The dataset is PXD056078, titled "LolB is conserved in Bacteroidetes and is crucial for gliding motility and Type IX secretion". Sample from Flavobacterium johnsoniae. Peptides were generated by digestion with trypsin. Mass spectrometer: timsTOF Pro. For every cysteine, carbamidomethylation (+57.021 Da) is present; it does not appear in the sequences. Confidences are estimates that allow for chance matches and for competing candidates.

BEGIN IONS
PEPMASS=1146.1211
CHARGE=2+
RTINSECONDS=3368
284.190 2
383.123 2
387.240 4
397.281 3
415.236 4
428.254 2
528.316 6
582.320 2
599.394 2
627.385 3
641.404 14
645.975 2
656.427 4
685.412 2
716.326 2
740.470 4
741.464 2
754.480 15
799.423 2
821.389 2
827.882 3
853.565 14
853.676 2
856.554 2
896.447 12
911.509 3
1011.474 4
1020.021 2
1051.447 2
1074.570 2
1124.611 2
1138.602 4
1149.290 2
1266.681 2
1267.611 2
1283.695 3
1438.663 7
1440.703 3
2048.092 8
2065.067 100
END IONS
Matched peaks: 415.236: int. PFAV, 528.316: int. PFAVL, 627.385: int. PFAVLV, 641.404: b6, 754.480: b7, 853.565: b8, 896.447: y8, 1438.663: y13, 2065.067: y19
Match: LIPFAVLVGDQEINSNSYALK (confidence 0.90)
Share of listed intensity explained: 68%
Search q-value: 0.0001
Protein's organism: Flavobacterium johnsoniae
Neutral mass: 2290.228 Da